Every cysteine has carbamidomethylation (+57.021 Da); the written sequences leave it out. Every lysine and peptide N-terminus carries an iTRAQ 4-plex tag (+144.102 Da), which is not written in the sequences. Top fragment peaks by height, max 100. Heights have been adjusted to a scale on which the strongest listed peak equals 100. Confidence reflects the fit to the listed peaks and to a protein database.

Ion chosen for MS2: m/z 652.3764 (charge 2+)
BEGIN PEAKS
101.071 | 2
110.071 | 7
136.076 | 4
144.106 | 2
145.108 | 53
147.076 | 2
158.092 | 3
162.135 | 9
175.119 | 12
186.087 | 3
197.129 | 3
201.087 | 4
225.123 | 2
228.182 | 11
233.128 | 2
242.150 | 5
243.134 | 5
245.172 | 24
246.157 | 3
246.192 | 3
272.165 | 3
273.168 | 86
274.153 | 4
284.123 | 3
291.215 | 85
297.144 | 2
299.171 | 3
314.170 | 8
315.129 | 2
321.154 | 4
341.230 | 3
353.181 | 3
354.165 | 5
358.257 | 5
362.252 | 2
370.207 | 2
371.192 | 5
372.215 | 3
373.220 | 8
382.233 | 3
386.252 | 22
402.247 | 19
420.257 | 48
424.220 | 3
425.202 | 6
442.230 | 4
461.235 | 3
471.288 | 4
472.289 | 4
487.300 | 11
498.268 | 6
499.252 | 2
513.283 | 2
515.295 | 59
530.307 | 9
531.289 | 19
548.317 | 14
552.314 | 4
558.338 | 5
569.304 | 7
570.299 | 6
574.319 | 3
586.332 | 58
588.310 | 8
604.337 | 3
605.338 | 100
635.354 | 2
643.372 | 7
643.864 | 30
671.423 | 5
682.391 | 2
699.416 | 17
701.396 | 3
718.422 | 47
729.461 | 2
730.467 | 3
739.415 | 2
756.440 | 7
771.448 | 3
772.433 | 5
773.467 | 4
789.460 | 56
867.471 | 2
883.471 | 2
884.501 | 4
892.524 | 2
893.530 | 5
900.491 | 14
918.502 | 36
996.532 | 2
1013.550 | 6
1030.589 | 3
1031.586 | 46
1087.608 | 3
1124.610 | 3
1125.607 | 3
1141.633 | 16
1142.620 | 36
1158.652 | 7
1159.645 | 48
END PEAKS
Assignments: 101.071: imm. Q, 145.108: tag ion, 158.092: internal GQ-CO, 186.087: internal GQ, 201.087: internal EA, 225.123: internal LE-H2O, 242.150: internal ALG, 243.134: internal LE, 245.172: a1, 273.168: b1, 291.215: y1, 299.171: internal LGQ, 314.170: internal LEA, 315.129: internal GQE, 358.257: a2, 370.207: internal ALGQ, 371.192: internal EALG, 386.252: b2, 402.247: y2-H2O, 420.257: y2, 487.300: a3, 498.268: b3-NH3, 515.295: b3, 530.307: y3-H2O, 531.289: y3-NH3, 548.317: y3, 558.338: a4, 569.304: b4-NH3, 586.332: b4, 588.310: y4-NH3, 605.338: y4, 643.372: precursor-H2O 2+, 643.864: precursor-NH3 2+, 671.423: a5, 682.391: b5-NH3, 699.416: b5, 701.396: y5-NH3, 718.422: y5, 739.415: b6-NH3, 756.440: b6, 771.448: y6-H2O, 772.433: y6-NH3, 789.460: y6, 867.471: b7-NH3, 884.501: b7, 900.491: y7-H2O, 918.502: y7, 1031.586: y8
Matches: {"QLEALGQEK": "very strong, 99%"}
PTMs: only the fixed ones
Chemical formula: C51[13C]6H98N14[15N]2O18
Monoisotopic mass: 1302.7387 Da
Precursor error: -0.3 ppm
Intensity explained: 77%
Precursor neutral mass: 1302.738 Da
Residues whose order the peaks leave open: none

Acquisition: Sample source (organism): Mus musculus. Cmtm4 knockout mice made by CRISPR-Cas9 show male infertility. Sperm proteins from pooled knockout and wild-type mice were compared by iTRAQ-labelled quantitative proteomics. Experimental condition: material: sperm; itraq mix: Cmtm4 knockout and wild type. The peptides come from proteins digested with trypsin. Source instrument: Q Exactive.